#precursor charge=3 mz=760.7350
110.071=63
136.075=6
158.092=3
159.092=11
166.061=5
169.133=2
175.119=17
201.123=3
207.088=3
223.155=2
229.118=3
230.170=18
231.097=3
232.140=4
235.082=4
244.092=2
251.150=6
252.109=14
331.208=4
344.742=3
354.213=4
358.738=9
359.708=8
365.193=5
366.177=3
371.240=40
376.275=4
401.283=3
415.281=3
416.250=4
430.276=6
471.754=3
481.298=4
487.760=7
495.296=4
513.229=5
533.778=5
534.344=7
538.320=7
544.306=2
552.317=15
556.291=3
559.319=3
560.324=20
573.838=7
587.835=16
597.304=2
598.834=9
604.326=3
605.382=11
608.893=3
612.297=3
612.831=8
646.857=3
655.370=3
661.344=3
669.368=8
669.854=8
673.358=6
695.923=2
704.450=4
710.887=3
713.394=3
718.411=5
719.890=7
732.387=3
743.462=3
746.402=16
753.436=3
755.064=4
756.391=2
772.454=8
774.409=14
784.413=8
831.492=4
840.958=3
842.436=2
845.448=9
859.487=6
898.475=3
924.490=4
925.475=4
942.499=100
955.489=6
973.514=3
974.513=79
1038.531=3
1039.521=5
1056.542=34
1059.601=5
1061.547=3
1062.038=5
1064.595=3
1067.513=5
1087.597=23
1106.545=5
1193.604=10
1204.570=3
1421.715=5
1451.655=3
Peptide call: SDK[+229.1629]WIDIHNPATNEVVGR - 0.99
Calculated monoisotopic mass: 2279.1861 Da
Error: -1.3 ppm
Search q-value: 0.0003
Protein: Methylmalonate-semialdehyde/malonate-semialdehyde dehydrogenase [acylating], mitochondrial (Aldh6a1, Q9EQ20)
Taxon: Mus musculus
Observed mass: 2279.183 Da
Fragment assignments: 110.071 is immonium H | 158.092 is y1-NH3 | 159.092 is immonium W | 175.119 is y1 | 201.123 is ID-CO internal | 223.155 is IH-CO internal | 229.118 is ID internal | 230.170 is intact tag | 232.140 is y2 | 244.092 is NE internal | 251.150 is IH internal | 252.109 is HN internal | 331.208 is y3 | 365.193 is b4-NH3^2+ | 366.177 is DIH internal | 430.276 is y4 | 471.754 is y9^2+ | 487.760 is b6^2+ | 513.229 is PATNE internal | 544.306 is b7^2+ | 559.319 is y5 | 560.324 is b3 | 597.304 is y11^2+ | 612.297 is PATNEV internal | 612.831 is b8^2+ | 661.344 is b9-NH3^2+ | 669.854 is b9^2+ | 673.358 is y6 | 718.411 is a4 | 746.402 is b4 | 755.064 is precursor-NH3^3+ | 772.454 is DK[+229.1629]WI internal | 774.409 is y7 | 831.492 is a5 | 845.448 is y8 | 859.487 is b5 | 924.490 is y9-H2O | 925.475 is y9-NH3 | 942.499 is y9 | 974.513 is b6 | 1038.531 is y10-H2O | 1039.521 is y10-NH3 | 1056.542 is y10 | 1059.601 is a7 | 1087.597 is b7 | 1193.604 is y11 | 1421.715 is y13

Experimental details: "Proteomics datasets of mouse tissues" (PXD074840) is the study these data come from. Organism of origin: Mus musculus. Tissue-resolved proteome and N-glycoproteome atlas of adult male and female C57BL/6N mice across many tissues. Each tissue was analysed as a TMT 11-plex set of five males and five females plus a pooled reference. Experimental condition: strain: C57BL/6N; sex: male and female mixed in TMT set. The protease here was trypsin. Measured on Orbitrap Exploris 240 (HCD).